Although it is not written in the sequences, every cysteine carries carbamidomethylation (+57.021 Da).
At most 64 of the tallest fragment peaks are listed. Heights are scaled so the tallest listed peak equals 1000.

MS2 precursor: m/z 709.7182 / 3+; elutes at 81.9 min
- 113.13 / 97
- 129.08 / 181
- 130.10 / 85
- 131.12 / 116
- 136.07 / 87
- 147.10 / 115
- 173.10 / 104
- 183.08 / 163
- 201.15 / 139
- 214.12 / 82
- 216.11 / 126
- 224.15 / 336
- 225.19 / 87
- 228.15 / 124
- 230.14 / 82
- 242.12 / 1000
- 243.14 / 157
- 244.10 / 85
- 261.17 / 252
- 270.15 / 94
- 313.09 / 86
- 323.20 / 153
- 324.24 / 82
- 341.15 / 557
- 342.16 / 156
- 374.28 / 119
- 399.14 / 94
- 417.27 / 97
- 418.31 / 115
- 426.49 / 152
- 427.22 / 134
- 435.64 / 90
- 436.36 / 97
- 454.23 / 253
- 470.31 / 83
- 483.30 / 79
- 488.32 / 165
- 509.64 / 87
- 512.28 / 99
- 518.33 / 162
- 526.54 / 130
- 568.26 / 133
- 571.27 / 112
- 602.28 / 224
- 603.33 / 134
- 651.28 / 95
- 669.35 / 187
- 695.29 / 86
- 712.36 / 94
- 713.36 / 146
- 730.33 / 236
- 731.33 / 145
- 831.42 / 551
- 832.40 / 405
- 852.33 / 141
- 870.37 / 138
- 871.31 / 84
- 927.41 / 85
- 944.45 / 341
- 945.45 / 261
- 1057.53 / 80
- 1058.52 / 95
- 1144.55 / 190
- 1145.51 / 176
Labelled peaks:
y1 +K	147.10
y2 +N	261.17
y2 2+	131.12
y3 +L	374.28
y4 +N	488.32
y5 +N	602.28
y6 +Q	730.33
y7 +T	831.42
y8 +L	944.45
y9 +L	1057.53
y10 +S	1144.55
b2 +[Acetyl]-AQ	242.12
b3 +V	341.15
b4 +I	454.23
b5 +N	568.26
b6 +T	669.35
b8 +NS	870.37
y1-H2O	129.08
y6-H2O	712.36
y6-NH3	713.36
b2-H2O	224.15
b6-H2O	651.28
b9-H2O 2+	483.30
a2	214.12
a3	313.09
y6 iso1	731.33
b8 iso1	871.31
y8 iso1	945.45
First choice: [Acetyl]-AQVINTNSLSLLTQNNLNK (almost certain, 99%)
Formula: C90H155N27O32; Monoisotopic mass: 2126.1331 Da; Precursor mass error: -0.2 ppm; Explained intensity: 59%; Measured neutral mass: 2126.133 Da; Residues whose order the peaks leave open: A1-Q2, N7-S8

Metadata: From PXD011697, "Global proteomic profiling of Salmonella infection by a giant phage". This one is from Salmonella phage SPN3US. Sample conditions: material: cells; medium: M9CA medium with glucose. Protease: trypsin. For these measurements the instrument was Orbitrap Fusion Lumos. MS2 resolution: low (0.5 m/z tolerance).